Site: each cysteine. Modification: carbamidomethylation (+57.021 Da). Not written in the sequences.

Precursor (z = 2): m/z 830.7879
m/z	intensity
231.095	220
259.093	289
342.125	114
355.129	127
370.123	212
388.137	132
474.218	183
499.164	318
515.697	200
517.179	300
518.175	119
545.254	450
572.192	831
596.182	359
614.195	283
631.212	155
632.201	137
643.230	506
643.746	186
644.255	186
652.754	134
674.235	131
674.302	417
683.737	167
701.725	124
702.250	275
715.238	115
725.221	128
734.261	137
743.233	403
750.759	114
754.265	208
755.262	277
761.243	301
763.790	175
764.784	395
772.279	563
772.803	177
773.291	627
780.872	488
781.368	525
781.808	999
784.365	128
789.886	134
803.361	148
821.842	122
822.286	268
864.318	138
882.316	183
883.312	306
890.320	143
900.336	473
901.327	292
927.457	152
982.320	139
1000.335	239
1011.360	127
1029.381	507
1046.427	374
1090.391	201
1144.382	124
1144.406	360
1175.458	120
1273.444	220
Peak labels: 572.192 is y4+ | 643.230 is y5+ | 772.279 is y6+ | 900.336 is y7+ | 1029.381 is y8+ | 1144.406 is y9+ | 1273.444 is y10+ | 259.093 is b2+ | 388.137 is b3+ | 517.179 is b4+ | 632.201 is b5+ | 761.243 is b6+ | 474.218 is y4-H3PO4+ | 545.254 is y5-H3PO4+ | 674.302 is y6-H3PO4+ | 754.265 is y6-H2O+ | 755.262 is y6-NH3+ | 882.316 is y7-H2O+ | 883.312 is y7-NH3+ | 1011.360 is y8-H2O+ | 1046.427 is y9-H3PO4+ | 1175.458 is y10-H3PO4+ | 652.754 is y11-H3PO4++ | 370.123 is b3-H2O+ | 499.164 is b4-H2O+ | 614.195 is b5-H2O+ | 743.233 is b6-H2O+ | 1000.335 is b8-H2O+ | 231.095 is a2+ | 781.808 is precursor-H3PO4++ | 822.286 is precursor-NH3++
Call: EEEEDEQEAS[Phospho]EEK
Assignment confidence: very strong
Modifications: phosphorylation on S10 | Precursor error: -3.6 ppm | Intensity explained: 61% | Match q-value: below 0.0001 | Protein match: Protein Z-dependent protease inhibitor (SERPINA10, Q9UK55) | Protein's organism: Homo sapiens | Precursor neutral mass: 1659.561 Da | Order not fixed by the main ion series: S10-K13

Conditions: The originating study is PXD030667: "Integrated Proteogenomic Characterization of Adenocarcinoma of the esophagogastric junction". The biological source of the sample is Homo sapiens. The proteins underwent trypsin digestion. Run on autoflex.